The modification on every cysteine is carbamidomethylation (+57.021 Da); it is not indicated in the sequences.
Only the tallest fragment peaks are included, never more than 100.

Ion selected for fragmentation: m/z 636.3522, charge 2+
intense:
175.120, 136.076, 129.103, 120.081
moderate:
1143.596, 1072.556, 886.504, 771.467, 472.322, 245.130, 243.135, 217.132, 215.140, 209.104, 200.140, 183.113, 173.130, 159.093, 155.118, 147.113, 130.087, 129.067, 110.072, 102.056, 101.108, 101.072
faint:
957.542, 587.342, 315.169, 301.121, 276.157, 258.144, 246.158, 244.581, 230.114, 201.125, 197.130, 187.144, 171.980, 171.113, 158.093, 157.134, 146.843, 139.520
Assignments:
175.120 → y(1)
246.158 → y(2)
472.322 → y(4)
587.342 → y(5)
771.467 → y(7)
886.504 → y(8)
957.542 → y(9)
1072.556 → y(10)
1143.596 → y(11)
200.140 → b(2)
315.169 → b(3)
158.093 → y(1)-17
183.113 → b(2)-17
101.108 → a(1)
Interpretation: KADADAIDLIAR
Conf.: very high
PTMs: none
Elemental formula: C54H94N16O19
Matched intensity: 27%
Bonds covered: 9 of 11
Residues whose order the peaks leave open: A6-I7

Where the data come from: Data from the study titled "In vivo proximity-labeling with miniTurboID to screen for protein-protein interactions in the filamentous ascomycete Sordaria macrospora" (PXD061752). The origin of the sample is Sordaria macrospora. Sample details: material: mycelium, biotin affinity-enriched proteins; medium: Biomalt maize medium. The proteins underwent trypsin digestion. Instrument used: Q Exactive HF. Peaks come from MaxQuant's processed lists, in which most multiply charged fragments are given as 1+.